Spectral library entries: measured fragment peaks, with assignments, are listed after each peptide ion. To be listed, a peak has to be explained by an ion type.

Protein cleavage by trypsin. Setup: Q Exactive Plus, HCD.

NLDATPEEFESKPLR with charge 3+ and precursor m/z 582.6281
(200.139, 100) a2
(175.118, 74) y1
(158.092, 41) y1-NH3
(385.255, 36) y3
(228.134, 35) b2
(616.321, 30) y10²⁺
(876.491, 15) y7
(1231.620, 13) y10
(600.386, 13) y5
(1134.589, 13) y9
(356.144, 12) int PEE
(211.108, 11) b2-NH3
(288.202, 10) y2
Reliability: almost certain

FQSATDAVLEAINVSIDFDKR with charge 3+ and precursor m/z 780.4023
(303.214, 100) y2
(276.134, 46) b2
(175.119, 40) y1
(259.108, 31) b2-NH3
(880.448, 26) y7
(1093.576, 25) y9
(288.119, 22) int ATD
(213.160, 22) int VL
(243.134, 20) int LE
(314.172, 16) int LEA
(565.307, 15) y4
(228.135, 15) int IN
(1206.647, 14) y10
(286.140, 13) int DAV
(980.519, 12) y18-NH3²⁺
(171.113, 8) int AV
(680.335, 8) y5
(201.124, 8) int SI
(173.093, 7) int AT
(1278.673, 7) y11 isotope
(1277.675, 6) y11
(979.510, 6) y8
(1406.725, 6) y12
(217.082, 6) int TD
(199.072, 6) int TD-H2O
Reliability: almost certain